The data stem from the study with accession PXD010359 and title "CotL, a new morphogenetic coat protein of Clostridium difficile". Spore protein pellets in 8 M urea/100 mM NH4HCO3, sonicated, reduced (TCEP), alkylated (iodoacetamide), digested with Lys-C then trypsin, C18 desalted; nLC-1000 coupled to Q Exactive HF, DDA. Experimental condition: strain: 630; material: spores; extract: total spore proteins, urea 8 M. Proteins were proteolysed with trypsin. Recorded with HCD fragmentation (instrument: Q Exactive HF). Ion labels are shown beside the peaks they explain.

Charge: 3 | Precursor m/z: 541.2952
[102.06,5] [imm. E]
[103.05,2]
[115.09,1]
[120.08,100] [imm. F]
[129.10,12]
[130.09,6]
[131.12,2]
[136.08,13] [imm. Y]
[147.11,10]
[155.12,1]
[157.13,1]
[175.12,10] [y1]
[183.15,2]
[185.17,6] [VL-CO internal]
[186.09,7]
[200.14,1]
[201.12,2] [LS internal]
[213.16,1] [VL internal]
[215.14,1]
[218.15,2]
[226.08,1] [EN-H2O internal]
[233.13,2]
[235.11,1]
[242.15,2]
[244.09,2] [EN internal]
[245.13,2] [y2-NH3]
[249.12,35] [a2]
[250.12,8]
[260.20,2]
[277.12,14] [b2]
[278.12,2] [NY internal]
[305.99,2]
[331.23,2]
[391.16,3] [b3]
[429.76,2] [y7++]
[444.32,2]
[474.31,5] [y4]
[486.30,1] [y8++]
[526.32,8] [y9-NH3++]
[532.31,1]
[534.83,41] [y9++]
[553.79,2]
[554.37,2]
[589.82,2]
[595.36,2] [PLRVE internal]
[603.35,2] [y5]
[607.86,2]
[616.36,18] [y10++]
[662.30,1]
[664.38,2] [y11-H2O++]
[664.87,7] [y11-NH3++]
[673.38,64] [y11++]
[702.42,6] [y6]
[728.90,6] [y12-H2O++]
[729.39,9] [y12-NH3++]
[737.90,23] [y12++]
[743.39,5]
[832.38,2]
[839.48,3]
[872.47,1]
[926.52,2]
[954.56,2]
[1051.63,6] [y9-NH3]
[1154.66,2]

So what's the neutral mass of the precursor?
It is 1620.864 Da, since (m/z − 1.00728) × 3 gives that value.

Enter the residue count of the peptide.
Length: 13 residues.

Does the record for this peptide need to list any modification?
Nope.

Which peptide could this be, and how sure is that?
FENYPLRVEVLSR - very high, 99%